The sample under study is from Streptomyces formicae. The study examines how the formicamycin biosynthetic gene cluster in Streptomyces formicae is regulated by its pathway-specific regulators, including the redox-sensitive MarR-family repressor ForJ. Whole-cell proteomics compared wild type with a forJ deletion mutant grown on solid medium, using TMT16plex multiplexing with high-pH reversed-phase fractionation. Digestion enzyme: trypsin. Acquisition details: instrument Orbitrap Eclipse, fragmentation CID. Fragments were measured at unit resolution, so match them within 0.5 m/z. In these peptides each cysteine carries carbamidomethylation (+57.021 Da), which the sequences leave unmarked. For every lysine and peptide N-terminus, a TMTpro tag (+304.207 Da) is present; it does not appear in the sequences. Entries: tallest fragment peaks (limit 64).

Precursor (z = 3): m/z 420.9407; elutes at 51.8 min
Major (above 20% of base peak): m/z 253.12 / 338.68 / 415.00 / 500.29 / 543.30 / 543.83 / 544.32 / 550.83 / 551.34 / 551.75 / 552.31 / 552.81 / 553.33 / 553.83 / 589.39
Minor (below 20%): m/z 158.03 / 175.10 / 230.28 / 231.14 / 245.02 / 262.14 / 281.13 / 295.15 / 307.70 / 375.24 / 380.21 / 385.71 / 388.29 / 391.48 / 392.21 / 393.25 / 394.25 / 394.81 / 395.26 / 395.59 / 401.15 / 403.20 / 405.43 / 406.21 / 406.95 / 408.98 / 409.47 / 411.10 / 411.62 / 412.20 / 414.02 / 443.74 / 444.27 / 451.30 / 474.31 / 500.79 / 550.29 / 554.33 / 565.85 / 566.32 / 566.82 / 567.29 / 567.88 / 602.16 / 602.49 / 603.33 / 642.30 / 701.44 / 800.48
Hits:
- RVVQVLSR (0.99)
Calculated mass: 1259.7998 Da; Precursor error: +0.3 ppm; Explained intensity: 21%; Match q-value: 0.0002; Species: Streptomyces formicae; Order not shown by the fragments: none
Matched peaks:
m/z 175.10: y1
m/z 262.14: y2
m/z 375.24: y3
m/z 474.31: y4
m/z 602.49: y5
m/z 701.44: y6
m/z 800.48: y7
m/z 231.14: b1(2+)
m/z 394.25: b4(2+)
m/z 444.27: b5(2+)
m/z 500.29: b6(2+)
m/z 543.83: b7(2+)
m/z 543.30: b2-17
m/z 415.00: p-18(3+)
m/z 603.33: y5 isotope